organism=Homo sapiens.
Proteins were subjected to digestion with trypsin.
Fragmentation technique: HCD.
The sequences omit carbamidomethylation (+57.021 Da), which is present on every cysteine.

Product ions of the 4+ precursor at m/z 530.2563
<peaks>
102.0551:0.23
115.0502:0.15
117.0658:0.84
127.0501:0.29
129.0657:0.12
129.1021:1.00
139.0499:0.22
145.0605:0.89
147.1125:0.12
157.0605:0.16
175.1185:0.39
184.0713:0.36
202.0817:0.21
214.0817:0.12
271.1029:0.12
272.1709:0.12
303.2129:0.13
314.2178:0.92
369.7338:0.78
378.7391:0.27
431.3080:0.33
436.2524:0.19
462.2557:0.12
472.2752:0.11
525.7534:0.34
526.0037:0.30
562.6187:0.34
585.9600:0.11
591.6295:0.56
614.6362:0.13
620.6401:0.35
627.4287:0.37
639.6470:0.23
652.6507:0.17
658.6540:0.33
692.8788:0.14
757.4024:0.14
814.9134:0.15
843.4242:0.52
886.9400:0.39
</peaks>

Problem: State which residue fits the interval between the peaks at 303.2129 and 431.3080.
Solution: The distance between the peaks is 128.0951, which fits the residue mass of lysine (K), 128.0950.

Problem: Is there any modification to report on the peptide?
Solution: The answer is no.

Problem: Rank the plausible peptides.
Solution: GSGGSSGDELREDDEPVKKR
Confidence in the match: high
Competing matches: -

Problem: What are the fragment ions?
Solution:
102.0551,imm. E
115.0502,int. GG
117.0658,a2
127.0501,b2-H2O
145.0605,b2
175.1185,y1
184.0713,b3-H2O
202.0817,b3
303.2129,y2
314.2178,y5^2
369.7338,y6-H2O^2
378.7391,y6^2
431.3080,y3
436.2524,y7^2
462.2557,y11^3
525.7534,precursor-H2O^4
526.0037,precursor-NH3^4
562.6187,y14^3
591.6295,y15^3
620.6401,y16^3
627.4287,y5
639.6470,y17^3
658.6540,y18^3
692.8788,y11^2
757.4024,y12^2
814.9134,y13^2
843.4242,y14^2
886.9400,y15^2

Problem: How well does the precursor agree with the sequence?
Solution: Calculated m/z 530.2569 implies an error of -1.1 ppm.